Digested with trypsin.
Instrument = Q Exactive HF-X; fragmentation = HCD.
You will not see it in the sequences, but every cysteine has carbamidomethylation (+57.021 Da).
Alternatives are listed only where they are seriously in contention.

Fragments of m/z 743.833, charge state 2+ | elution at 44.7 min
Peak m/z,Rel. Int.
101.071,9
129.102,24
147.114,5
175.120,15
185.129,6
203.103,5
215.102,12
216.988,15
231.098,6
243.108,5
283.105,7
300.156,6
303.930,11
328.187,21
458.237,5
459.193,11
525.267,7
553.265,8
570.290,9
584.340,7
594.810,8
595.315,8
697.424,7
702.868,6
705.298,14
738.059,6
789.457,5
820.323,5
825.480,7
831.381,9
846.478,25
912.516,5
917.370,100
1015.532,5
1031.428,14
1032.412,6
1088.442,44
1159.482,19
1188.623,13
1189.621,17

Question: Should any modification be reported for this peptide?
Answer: No.

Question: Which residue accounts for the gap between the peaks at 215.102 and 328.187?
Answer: It works out to 113.085, which fits leucine or isoleucine (L/I) (residue mass 113.084).

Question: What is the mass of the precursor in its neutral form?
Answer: Neutral mass = 2 × (m/z − 1.00728) = 1485.651 Da.

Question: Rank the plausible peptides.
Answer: VDLAGNPDCSGPER (confident)

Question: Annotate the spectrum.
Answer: y8 = 917.370, y10 = 1088.442, b3 = 328.187, y11 = 1159.482, y1 = 175.120, y6 = 705.298, y9 = 1031.428, b2 = 215.102, y8 2+ = 459.193, b6 = 570.290, b6-NH3 = 553.265, internal DLA = 300.156, internal LA = 185.129, internal AGN = 243.108, y4 = 458.237, y7 = 820.323
Looks chimeric with: KAAAELLQSQGSQAGGSQTLKR (3+), giving b6 = 584.340, b7 = 697.424, y7 = 789.457, b8 = 825.480, y8 = 846.478, b9 = 912.516, y12 = 1189.621